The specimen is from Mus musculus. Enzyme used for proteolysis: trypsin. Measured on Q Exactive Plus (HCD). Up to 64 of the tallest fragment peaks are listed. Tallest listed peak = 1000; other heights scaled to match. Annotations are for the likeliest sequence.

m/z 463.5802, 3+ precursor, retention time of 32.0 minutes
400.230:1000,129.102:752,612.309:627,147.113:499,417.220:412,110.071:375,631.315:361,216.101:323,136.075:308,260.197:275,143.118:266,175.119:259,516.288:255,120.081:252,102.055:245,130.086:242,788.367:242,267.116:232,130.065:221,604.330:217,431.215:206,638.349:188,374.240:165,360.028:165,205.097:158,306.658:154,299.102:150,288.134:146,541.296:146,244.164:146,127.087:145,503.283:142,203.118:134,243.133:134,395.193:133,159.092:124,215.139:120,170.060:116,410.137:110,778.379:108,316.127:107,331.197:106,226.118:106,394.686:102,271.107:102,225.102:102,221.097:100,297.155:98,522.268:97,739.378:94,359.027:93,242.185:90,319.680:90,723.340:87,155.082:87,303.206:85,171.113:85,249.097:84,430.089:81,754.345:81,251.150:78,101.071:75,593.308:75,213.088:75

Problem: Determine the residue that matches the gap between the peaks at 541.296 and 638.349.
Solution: The interval measures 97.053 and matches proline (P), residue mass 97.053.

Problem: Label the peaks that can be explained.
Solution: y1 +K = 147.11; y2 +P = 244.16; y5 +PAE = 541.30; y6 +P = 638.35; y6++ = 319.68; b2 +GP = 155.08; b3 +A = 226.12; b4 +A = 297.16; b7 +APG = 522.27; b8 +A = 593.31; y1-H2O = 129.10; y1-NH3 = 130.09; a2 = 127.09; imm. E = 102.06

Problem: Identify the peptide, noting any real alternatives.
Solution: GPAAAPGAASPPAEPK
Match confidence: good
Alternatives: IKVAEDETEAGVK (speculative)
More than one peptide fits the precursor and some of the fragments.
Probable co-eluting peptide: M(ox)FDVGGQR, 2+, precursor 463.21. Ions: y1 = 175.12; b3 = 410.14; y4 = 417.22; y5 = 516.29; y6 = 631.32; y7 = 778.38